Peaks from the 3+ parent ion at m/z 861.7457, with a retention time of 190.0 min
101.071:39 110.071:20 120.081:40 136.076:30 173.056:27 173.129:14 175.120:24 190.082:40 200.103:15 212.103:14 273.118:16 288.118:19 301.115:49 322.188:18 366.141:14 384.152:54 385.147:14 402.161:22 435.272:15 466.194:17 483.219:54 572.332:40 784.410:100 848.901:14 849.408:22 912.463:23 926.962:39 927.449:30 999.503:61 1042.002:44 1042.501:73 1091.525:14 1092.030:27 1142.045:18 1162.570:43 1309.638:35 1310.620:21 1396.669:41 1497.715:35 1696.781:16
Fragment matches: y1 at 175.120 | y2 at 322.188 | y3 at 435.272 | y4 at 572.332 | y6 at 784.410 | y7 at 912.463 | y8 at 999.503 | y9 at 1162.570 | y10 at 1309.638 | y11 at 1396.669 | y12 at 1497.715 | y14²⁺ at 848.901 | y16²⁺ at 926.962 | y18²⁺ at 1042.002 | y19²⁺ at 1091.525 | y20²⁺ at 1142.045 | b2 at 173.056 | b3 at 301.115 | b4 at 402.161 | b4-H2O at 384.152 | b5-H2O at 483.219 | a3 at 273.118 | internal AQ at 200.103 | internal TEG at 288.118 | imm(Q) at 101.071 | imm(H) at 110.071 | imm(F) at 120.081 | imm(Y) at 136.076 | y14²⁺ 13C at 849.408 | y18²⁺ 13C at 1042.501 | y19²⁺ 13C at 1092.030
Best candidate: N(deam)GQTVTEGVAQTSFYSQPDHLFR
Reliability: 99%
Molecular formula: C113H167N31O39
Precursor mass error: +4.5 ppm
Order not shown by the fragments: N1-G2, T6-E7, G8-V9, A10-Q11, P18-D19

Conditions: Biological source: Homo sapiens. The sample: material: formalin-fixed paraffin-embedded tumor tissue; clinical group: diffuse large B-cell lymphoma; mixed: patient tumor and super-SILAC cell line standard; extract: tryptic peptides, strong anion exchange fractionation. The sample was digested using trypsin. Fragmentation used: HCD.